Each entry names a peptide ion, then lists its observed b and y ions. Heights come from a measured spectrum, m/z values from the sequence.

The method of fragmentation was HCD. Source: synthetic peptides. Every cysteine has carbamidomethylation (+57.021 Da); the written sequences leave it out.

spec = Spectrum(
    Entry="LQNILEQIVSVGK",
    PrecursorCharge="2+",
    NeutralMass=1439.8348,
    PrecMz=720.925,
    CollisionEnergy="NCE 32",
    mz=[147.113, 204.134, 242.150, 303.203, 356.193, 390.235, 469.277, 489.303, 582.361, 602.387, 664.383, 711.404, 730.446, 839.462, 859.488, 952.546, 972.572, 1085.656, 1199.699],
    intensity=[50, 350, 1000, 120, 810, 540, 220, 270, 30, 130, 20, 120, 170, 30, 370, 20, 590, 130, 420],
    ann=["y1", "y2", "b2", "y3", "b3", "y4", "b4", "y5", "b5", "y6", "y12^2+", "b6", "y7", "b7", "y8", "b8", "y9", "y10", "y11"]
)

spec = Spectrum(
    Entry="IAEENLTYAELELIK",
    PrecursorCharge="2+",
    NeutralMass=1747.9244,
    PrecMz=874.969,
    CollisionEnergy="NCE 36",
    mz=[147.113, 185.128, 260.197, 314.171, 373.281, 443.214, 502.324, 557.257, 615.408, 670.341, 744.450, 771.388, 815.487, 934.452, 978.551, 1079.598, 1192.682, 1306.725, 1435.768, 1564.810],
    intensity=[350, 1000, 310, 500, 380, 400, 360, 230, 340, 80, 210, 30, 390, 90, 420, 510, 100, 80, 40, 30],
    ann=["y1", "b2", "y2", "b3", "y3", "b4", "y4", "b5", "y5", "b6", "y6", "b7", "y7", "b8", "y8", "y9", "y10", "y11", "y12", "y13"]
)

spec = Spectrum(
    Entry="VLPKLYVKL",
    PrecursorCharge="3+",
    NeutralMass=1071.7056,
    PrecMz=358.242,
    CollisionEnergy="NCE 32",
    mz=[132.102, 213.160, 260.197, 359.265, 382.257, 430.784, 438.307, 522.329, 635.413, 714.455, 763.508, 860.560],
    intensity=[390, 240, 1000, 270, 130, 400, 60, 300, 410, 70, 340, 80],
    ann=["y1", "b2", "y2", "y3", "y6^2+", "y7^2+", "b4", "y4", "y5", "b6", "y6", "y7"]
)

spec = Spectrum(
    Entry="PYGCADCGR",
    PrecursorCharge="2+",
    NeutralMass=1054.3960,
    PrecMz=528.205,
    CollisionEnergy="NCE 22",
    mz=[261.123, 318.145, 392.171, 398.147, 478.175, 479.679, 507.198, 549.213, 578.235, 664.240, 738.266, 795.287, 958.351],
    intensity=[360, 80, 200, 20, 80, 190, 90, 20, 130, 150, 120, 1000, 350],
    ann=["b2", "b3", "y3", "y7^2+", "b4", "y8^2+", "y4", "b5", "y5", "b6", "y6", "y7", "y8"]
)

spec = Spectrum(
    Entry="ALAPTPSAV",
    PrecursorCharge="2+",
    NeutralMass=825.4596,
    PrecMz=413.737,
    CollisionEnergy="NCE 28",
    mz=[118.086, 185.128, 189.123, 256.166, 276.155, 373.208, 454.266, 474.256, 571.309, 638.351, 642.346, 709.388],
    intensity=[1000, 640, 310, 160, 50, 600, 80, 60, 100, 110, 120, 120],
    ann=["y1", "b2", "y2", "b3", "y3", "y4", "b5", "y5", "y6", "b7", "y7", "b8"]
)

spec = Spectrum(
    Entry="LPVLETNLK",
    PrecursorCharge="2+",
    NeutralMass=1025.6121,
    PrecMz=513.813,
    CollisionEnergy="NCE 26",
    mz=[147.113, 211.144, 310.213, 374.240, 408.745, 423.297, 457.271, 475.287, 552.339, 604.330, 717.414, 767.430, 816.483, 913.535],
    intensity=[20, 120, 80, 10, 20, 20, 1000, 40, 10, 120, 300, 10, 280, 130],
    ann=["y1", "b2", "b3", "y3", "y7^2+", "b4", "y8^2+", "y4", "b5", "y5", "y6", "b7", "y7", "y8"]
)

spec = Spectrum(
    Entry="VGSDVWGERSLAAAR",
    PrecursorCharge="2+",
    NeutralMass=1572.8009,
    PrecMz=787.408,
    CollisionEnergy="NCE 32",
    mz=[175.119, 246.156, 359.156, 372.727, 388.230, 458.225, 465.759, 501.314, 558.799, 588.346, 608.333, 644.304, 664.833, 665.847, 709.363, 737.873, 744.448, 930.512, 986.469, 1186.585, 1257.622, 1328.659, 1399.696, 1417.718],
    intensity=[270, 10, 150, 80, 10, 40, 20, 20, 60, 80, 1000, 20, 20, 30, 40, 40, 30, 20, 20, 20, 40, 20, 70, 40],
    ann=["y1", "y2", "b4", "y7^2+", "y4", "b5", "y9^2+", "y5", "y10^2+", "y6", "y11^2+", "b6", "b13^2+", "y12^2+", "y13^2+", "y14^2+", "y7", "y9", "b9", "b11", "b12", "b13", "b14", "y13"]
)

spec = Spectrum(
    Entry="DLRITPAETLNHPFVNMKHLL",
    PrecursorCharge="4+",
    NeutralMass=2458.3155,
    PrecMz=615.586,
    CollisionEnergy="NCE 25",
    mz=[132.102, 245.186, 348.706, 384.224, 448.745, 521.954, 549.810, 599.351, 620.998, 675.361, 681.362, 731.903, 739.053, 744.409, 767.441, 776.748, 782.427, 846.948, 882.467, 896.484, 930.993],
    intensity=[600, 200, 200, 400, 200, 400, 600, 800, 600, 600, 200, 400, 400, 400, 200, 400, 1000, 600, 400, 400, 400],
    ann=["y1", "y2", "b6^2+", "b7^2+", "b8^2+", "y13^3+", "y9^2+", "b5", "y16^3+", "y11^2+", "b12^2+", "y12^2+", "b19^3+", "y19^3+", "b7", "b20^3+", "y13^2+", "y14^2+", "y15^2+", "b8", "y16^2+"]
)

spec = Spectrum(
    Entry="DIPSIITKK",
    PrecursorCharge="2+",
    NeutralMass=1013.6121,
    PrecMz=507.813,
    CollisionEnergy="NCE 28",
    mz=[147.113, 229.118, 376.255, 393.758, 450.300, 489.340, 602.424, 689.456, 786.508],
    intensity=[20, 80, 20, 1000, 20, 30, 30, 60, 460],
    ann=["y1", "b2", "y3", "y7^2+", "y8^2+", "y4", "y5", "y6", "y7"]
)

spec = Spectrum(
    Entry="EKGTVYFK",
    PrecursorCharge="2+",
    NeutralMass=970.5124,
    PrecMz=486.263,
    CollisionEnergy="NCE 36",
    mz=[147.113, 258.145, 294.181, 315.166, 421.742, 457.245, 515.282, 556.313, 657.361, 714.382, 842.477],
    intensity=[955, 295, 1000, 91, 80, 568, 23, 170, 80, 477, 34],
    ann=["y1", "b2", "y2", "b3", "y7^2+", "y3", "b5", "y4", "y5", "y6", "y7"]
)

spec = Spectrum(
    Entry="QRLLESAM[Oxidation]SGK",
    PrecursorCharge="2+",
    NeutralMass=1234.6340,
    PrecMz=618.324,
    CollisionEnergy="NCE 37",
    mz=[147.113, 204.134, 285.167, 291.166, 320.692, 364.208, 398.251, 438.202, 511.335, 596.271, 640.378, 725.313, 727.410, 798.447, 945.482, 951.482, 1089.536],
    intensity=[550, 770, 200, 1000, 70, 150, 80, 90, 110, 100, 470, 70, 260, 720, 150, 90, 60],
    ann=["y1", "y2", "b2", "y3", "b5^2+", "b6^2+", "b3", "y4", "b4", "y6", "b5", "y7", "b6", "b7", "b8", "y9", "b10"]
)

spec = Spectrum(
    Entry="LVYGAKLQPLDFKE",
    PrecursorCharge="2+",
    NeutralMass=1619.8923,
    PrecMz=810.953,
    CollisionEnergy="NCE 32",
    mz=[213.160, 276.155, 376.223, 423.224, 504.282, 538.251, 623.346, 632.377, 704.877, 745.461, 748.388, 754.411, 873.519, 876.446, 970.572, 989.530, 1083.656, 1188.662, 1198.683, 1245.684, 1345.751, 1408.747],
    intensity=[770, 730, 70, 650, 170, 240, 160, 150, 500, 380, 1000, 210, 690, 130, 180, 380, 160, 100, 490, 440, 180, 570],
    ann=["b2", "y2", "b3", "y3", "b5", "y4", "y11^2+", "b6", "y12^2+", "b7", "y6", "y13^2+", "b8", "y7", "b9", "y8", "b10", "y10", "b11", "y11", "b12", "y12"]
)

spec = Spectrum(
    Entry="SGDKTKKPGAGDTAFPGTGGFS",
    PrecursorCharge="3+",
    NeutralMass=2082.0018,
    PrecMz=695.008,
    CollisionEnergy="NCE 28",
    mz=[106.050, 253.118, 310.140, 367.161, 388.183, 468.209, 525.230, 571.794, 617.325, 622.283, 657.836, 731.370, 745.420, 769.352, 779.897, 808.407, 858.931, 887.442, 915.953, 989.487, 1461.733],
    intensity=[30, 160, 10, 20, 30, 20, 20, 30, 20, 300, 160, 1000, 20, 20, 40, 120, 120, 120, 900, 40, 30],
    ann=["y1", "y2", "y3", "y4", "b4", "y5", "y6", "b12^2+", "b6", "y7", "b14^2+", "b15^2+", "b7", "y8", "b16^2+", "b17^2+", "b18^2+", "b19^2+", "b20^2+", "b21^2+", "b15"]
)